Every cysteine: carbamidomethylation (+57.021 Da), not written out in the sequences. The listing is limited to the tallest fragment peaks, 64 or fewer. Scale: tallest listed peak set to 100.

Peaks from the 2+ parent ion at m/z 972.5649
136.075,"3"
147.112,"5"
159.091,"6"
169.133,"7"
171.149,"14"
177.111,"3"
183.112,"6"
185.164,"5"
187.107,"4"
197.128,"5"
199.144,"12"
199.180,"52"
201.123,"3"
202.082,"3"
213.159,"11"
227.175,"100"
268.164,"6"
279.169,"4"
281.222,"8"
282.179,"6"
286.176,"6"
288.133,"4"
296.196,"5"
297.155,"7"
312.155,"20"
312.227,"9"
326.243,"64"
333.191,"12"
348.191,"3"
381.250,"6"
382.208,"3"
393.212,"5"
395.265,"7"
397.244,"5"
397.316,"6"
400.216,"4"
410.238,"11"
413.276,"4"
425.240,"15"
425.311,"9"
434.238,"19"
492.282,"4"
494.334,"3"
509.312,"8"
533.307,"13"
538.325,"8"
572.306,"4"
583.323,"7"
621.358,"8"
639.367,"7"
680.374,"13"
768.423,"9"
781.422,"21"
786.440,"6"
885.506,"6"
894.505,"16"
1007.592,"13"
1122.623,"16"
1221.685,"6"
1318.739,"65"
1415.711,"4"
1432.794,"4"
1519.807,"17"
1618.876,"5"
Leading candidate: IIVVSNPVDILTFVTWK
Certainty: high
Runners-up: none
Formula: C94H150N20O24
Theoretical neutral mass: 1943.1132 Da
Precursor mass error: +1.1 ppm
Share of listed intensity explained: 82%
Protein match: L-lactate dehydrogenase (Ldhal6b, Q8BVP2)
Protein positions: 183-199
Observed mass: 1943.115 Da
Residues whose order the peaks leave open: S5-N6
Labelled peaks: {"y1": 147.112, "Imm-W": 159.091, "int PV-CO": 169.133, "int VV-CO": 171.149, "int VT-H2O": 183.112, "int IV-CO": 185.164, "int VS": 187.107, "int PV": 197.128, "int VV": 199.144, "a2": 199.180, "int VT": 201.123, "int SN": 202.082, "int IV": 213.159, "b2": 227.175, "int VVS-H2O": 268.164, "int VVS": 286.176, "int TW": 288.133, "int PVD": 312.155, "int IVV": 312.227, "b3": 326.243, "y2": 333.191, "int TFV": 348.191, "a4": 397.316, "int VVSN": 400.216, "int PVDI": 425.240, "b4": 425.311, "y3": 434.238, "b5-H2O": 494.334, "y4": 533.307, "int PVDIL": 538.325, "int PVDILT": 639.367, "y5": 680.374, "y6": 781.422, "y7": 894.505, "y8": 1007.592, "y9": 1122.623, "y10": 1221.685, "y11": 1318.739, "y13": 1519.807, "y14": 1618.876}

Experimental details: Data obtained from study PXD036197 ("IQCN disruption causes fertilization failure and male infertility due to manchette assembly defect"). Sample organism: Mus musculus. The sample: strain: C57BL/6J; material: testis; time: 8 weeks of age; extract: calmodulin immunoprecipitation eluate. Digestion of the proteins employed trypsin. The experiment used Q Exactive HF as its mass spectrometer. Peaks come from MaxQuant's processed lists, in which most multiply charged fragments are given as 1+.